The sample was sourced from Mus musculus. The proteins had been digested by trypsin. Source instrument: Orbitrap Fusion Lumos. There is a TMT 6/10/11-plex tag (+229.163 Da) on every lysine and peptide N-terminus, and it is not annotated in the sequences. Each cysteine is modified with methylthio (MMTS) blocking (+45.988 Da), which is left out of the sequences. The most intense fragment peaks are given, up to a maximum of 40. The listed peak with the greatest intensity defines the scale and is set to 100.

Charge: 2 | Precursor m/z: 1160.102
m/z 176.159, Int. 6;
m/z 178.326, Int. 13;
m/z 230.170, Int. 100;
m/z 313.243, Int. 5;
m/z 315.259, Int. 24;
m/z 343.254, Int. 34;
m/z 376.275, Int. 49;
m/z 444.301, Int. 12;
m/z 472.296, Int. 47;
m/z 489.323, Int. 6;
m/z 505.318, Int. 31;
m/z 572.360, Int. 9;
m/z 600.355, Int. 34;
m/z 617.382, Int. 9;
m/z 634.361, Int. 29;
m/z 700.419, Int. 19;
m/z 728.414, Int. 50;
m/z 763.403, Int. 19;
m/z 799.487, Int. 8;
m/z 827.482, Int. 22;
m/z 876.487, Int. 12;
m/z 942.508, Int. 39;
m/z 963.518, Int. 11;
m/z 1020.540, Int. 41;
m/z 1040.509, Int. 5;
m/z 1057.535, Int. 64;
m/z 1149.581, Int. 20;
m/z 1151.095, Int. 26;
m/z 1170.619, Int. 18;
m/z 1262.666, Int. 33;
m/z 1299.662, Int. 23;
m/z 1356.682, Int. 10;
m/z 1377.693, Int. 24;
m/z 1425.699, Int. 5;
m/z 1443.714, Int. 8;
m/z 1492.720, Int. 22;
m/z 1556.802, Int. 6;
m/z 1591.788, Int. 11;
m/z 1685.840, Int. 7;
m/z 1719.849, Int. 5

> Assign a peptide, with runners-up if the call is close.
LEQQVDDLEGSLEQ(deam)EK [confident]

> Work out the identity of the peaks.
intact tag	230.170
a_1	315.259
b_1	343.254
y_1	376.275
a_2	444.301
b_2	472.296
y_2	505.318
a_3	572.360
b_3	600.355
y_3	634.361
a_4	700.419
b_4	728.414
y_4	763.403
a_5	799.487
b_5	827.482
y_5	876.487
b_6	942.508
y_6	963.518
y_7	1020.540
b_7-17	1040.509
b_7	1057.535
y_8	1149.581
precursor-18^2	1151.095
b_8	1170.619
y_9	1262.666
b_9	1299.662
b_10	1356.682
y_10	1377.693
b_11-18	1425.699
b_11	1443.714
y_11	1492.720
b_12	1556.802
y_12	1591.788
b_13	1685.840
y_13	1719.849

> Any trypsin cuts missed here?
No, none.

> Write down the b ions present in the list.
b1, b2, b3, b4, b5, b6, b7, b8, b9, b10, b11, b12 and b13.

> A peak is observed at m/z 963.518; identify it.
The annotation at m/z 963.518 is y_6, which stands for the last 6 residues (SLEQEK), charge 1+.